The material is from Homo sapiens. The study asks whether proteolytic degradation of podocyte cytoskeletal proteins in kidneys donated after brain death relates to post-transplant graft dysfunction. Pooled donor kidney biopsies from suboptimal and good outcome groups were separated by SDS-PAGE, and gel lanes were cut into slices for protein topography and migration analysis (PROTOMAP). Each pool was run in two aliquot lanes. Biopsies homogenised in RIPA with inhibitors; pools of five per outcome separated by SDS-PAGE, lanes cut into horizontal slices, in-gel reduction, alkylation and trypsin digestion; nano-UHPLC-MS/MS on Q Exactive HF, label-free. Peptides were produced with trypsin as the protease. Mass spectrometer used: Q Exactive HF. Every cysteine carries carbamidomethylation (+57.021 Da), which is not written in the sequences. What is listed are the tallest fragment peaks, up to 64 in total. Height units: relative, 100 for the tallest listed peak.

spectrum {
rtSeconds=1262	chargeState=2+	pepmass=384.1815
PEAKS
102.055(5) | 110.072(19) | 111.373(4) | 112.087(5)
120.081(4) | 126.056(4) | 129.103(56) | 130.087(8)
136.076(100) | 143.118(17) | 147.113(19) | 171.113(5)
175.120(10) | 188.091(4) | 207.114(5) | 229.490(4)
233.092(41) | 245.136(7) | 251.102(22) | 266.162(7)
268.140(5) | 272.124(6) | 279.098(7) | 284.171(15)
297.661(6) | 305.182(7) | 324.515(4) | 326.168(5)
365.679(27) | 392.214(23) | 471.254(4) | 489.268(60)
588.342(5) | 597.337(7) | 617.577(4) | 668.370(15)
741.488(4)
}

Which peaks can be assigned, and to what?
147.113: y_1
305.182: y_3
392.214: y_4
489.268: y_5
245.136: y_5++
279.098: b_2
129.103: y_1-H2O
130.087: y_1-NH3
471.254: y_5-H2O
251.102: a_2
272.124: internal PSS
136.076: immonium Y

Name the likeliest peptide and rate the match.
YDPSSAK
Confidence: fairly high
Next best: none found

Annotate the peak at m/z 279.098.
m/z: 279.098 | Ion: b_2 | Description: the first 2 residues (YD), charge 1+